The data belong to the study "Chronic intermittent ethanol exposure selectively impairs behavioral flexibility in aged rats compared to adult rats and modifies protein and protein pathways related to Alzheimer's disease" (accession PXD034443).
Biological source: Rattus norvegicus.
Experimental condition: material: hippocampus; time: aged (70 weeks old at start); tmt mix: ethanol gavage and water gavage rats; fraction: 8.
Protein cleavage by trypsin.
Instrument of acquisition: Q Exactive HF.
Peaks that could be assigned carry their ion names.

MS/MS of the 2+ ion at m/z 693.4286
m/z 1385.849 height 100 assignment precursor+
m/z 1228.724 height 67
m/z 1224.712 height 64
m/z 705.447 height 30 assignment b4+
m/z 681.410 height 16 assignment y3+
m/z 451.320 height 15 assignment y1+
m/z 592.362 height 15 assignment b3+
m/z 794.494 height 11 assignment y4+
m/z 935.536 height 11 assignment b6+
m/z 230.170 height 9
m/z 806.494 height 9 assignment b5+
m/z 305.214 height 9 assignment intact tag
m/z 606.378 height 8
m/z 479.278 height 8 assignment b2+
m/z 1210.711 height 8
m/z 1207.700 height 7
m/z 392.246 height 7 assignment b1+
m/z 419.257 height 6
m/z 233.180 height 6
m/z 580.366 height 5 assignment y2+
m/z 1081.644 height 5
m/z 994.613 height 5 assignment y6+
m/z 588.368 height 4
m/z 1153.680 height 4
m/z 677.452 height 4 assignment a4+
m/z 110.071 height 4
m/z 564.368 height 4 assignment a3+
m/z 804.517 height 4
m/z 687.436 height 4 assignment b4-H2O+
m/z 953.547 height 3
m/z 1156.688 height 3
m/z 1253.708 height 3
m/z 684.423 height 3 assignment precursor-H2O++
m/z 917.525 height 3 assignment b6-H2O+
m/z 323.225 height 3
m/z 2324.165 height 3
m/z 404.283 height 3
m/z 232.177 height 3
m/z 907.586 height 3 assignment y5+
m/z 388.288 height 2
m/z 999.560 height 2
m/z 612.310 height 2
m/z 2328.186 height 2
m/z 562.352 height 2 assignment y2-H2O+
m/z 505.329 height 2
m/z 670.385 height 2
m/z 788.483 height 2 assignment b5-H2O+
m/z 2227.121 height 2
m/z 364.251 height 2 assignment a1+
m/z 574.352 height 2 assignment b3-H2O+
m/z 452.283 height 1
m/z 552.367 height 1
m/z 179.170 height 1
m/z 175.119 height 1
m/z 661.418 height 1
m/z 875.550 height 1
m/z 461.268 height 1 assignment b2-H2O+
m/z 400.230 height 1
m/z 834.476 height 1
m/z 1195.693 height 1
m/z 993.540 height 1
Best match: [TMTpro]-SSLLTEK[TMTpro]
Certainty: 99%
Other contenders: none close
Mods: a TMTpro tag on the N-terminus and a TMTpro tag on K7
Theoretical neutral mass: 1384.8423 Da
Precursor error: +0.3 ppm
Explained intensity: 52%
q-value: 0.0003
Measured neutral mass: 1384.843 Da
Order not fixed by the main ion series: none